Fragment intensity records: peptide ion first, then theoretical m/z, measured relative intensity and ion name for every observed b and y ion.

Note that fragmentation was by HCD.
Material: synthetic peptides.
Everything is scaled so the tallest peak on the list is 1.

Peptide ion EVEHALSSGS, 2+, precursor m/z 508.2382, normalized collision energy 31
pic 106.050 intensité 0.85 (y1)
pic 163.071 intensité 1.00 (y2)
pic 229.118 intensité 0.09 (b2)
pic 250.103 intensité 0.27 (y3)
pic 337.135 intensité 0.11 (y4)
pic 495.220 intensité 0.15 (b4)
pic 566.257 intensité 0.64 (b5)
pic 679.341 intensité 0.74 (b6)
pic 766.373 intensité 0.40 (b7)
pic 787.358 intensité 0.09 (y8)
pic 853.405 intensité 0.13 (b8)
pic 910.427 intensité 0.18 (b9)

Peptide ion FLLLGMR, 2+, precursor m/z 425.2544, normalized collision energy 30
pic 175.119 intensité 0.11 (y1)
pic 261.160 intensité 0.30 (b2)
pic 363.181 intensité 0.24 (y3)
pic 374.244 intensité 0.05 (b3)
pic 476.265 intensité 0.44 (y4)
pic 589.349 intensité 1.00 (y5)
pic 702.433 intensité 0.18 (y6)

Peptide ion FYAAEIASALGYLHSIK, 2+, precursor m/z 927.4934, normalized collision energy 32
pic 147.113 intensité 0.09 (y1)
pic 260.197 intensité 0.05 (y2)
pic 311.139 intensité 0.76 (b2)
pic 347.229 intensité 0.19 (y3)
pic 382.176 intensité 0.74 (b3)
pic 453.213 intensité 0.23 (b4)
pic 484.288 intensité 0.43 (y4)
pic 582.256 intensité 0.31 (b5)
pic 597.372 intensité 0.24 (y5)
pic 636.869 intensité 0.03 (y12++)
pic 695.340 intensité 0.10 (b6)
pic 701.390 intensité 0.02 (y13++)
pic 736.909 intensité 0.02 (y14++)
pic 760.435 intensité 0.12 (y6)
pic 766.377 intensité 0.05 (b7)
pic 772.428 intensité 0.05 (y15++)
pic 817.457 intensité 0.49 (y7)
pic 853.409 intensité 0.03 (b8)
pic 854.441 intensité 0.02 (b16++)
pic 930.541 intensité 0.37 (y8)
pic 1001.578 intensité 0.29 (y9)
pic 1037.530 intensité 0.02 (b10)
pic 1088.610 intensité 0.75 (y10)
pic 1159.647 intensité 1.00 (y11)
pic 1272.731 intensité 0.45 (y12)
pic 1401.774 intensité 0.24 (y13)
pic 1472.811 intensité 0.17 (y14)
pic 1543.848 intensité 0.16 (y15)

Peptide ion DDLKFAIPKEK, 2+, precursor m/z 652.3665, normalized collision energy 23
pic 147.113 intensité 0.23 (y1)
pic 231.061 intensité 0.05 (b2)
pic 276.155 intensité 0.25 (y2)
pic 344.145 intensité 0.10 (b3)
pic 472.240 intensité 0.09 (b4)
pic 480.797 intensité 0.25 (y8++)
pic 501.303 intensité 0.79 (y4)
pic 537.340 intensité 1.00 (y9++)
pic 579.314 intensité 0.16 (b10++)
pic 594.853 intensité 0.59 (y10++)
pic 614.387 intensité 0.13 (y5)
pic 619.309 intensité 0.18 (b5)
pic 685.424 intensité 0.32 (y6)
pic 690.346 intensité 0.17 (b6)
pic 803.430 intensité 0.41 (b7)
pic 832.493 intensité 0.65 (y7)
pic 1028.578 intensité 0.05 (b9)
pic 1157.620 intensité 0.10 (b10)

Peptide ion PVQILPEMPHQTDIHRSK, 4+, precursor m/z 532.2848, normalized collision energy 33
pic 147.113 intensité 0.10 (y1)
pic 197.128 intensité 0.45 (b2)
pic 234.145 intensité 0.02 (y2)
pic 264.156 intensité 0.10 (y4++)
pic 320.698 intensité 0.28 (y5++)
pic 325.187 intensité 0.81 (b3)
pic 374.532 intensité 0.03 (y9+++)
pic 390.246 intensité 0.13 (y3)
pic 406.883 intensité 0.11 (y10+++)
pic 428.735 intensité 0.02 (y7++)
pic 438.271 intensité 0.45 (b4)
pic 450.563 intensité 0.02 (y11+++)
pic 492.765 intensité 0.06 (y8++)
pic 525.928 intensité 0.39 (y13+++)
pic 527.305 intensité 0.23 (y4)
pic 551.355 intensité 0.20 (b5)
pic 561.294 intensité 0.37 (y9++)
pic 563.623 intensité 0.02 (y14+++)
pic 601.317 intensité 0.11 (y15+++)
pic 609.821 intensité 0.77 (y10++)
pic 640.389 intensité 0.20 (y5)
pic 675.341 intensité 0.33 (y11++)
pic 739.862 intensité 0.14 (y12++)
pic 755.416 intensité 0.08 (y6)
pic 777.451 intensité 0.06 (b7)
pic 788.388 intensité 1.00 (y13++)
pic 844.930 intensité 0.22 (y14++)
pic 856.464 intensité 0.25 (y7)
pic 901.473 intensité 0.06 (y15++)
pic 984.522 intensité 0.19 (y8)
pic 1121.581 intensité 0.06 (y9)
pic 1218.634 intensité 0.15 (y10)

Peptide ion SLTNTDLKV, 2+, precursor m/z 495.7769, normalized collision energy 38
pic 118.086 intensité 0.13 (y1)
pic 201.123 intensité 0.82 (b2)
pic 246.181 intensité 1.00 (y2)
pic 302.171 intensité 0.14 (b3)
pic 359.265 intensité 0.45 (y3)
pic 416.214 intensité 0.04 (b4)
pic 474.292 intensité 0.16 (y4)
pic 517.262 intensité 0.16 (b5)
pic 575.340 intensité 0.19 (y5)
pic 689.383 intensité 0.17 (y6)
pic 790.430 intensité 0.40 (y7)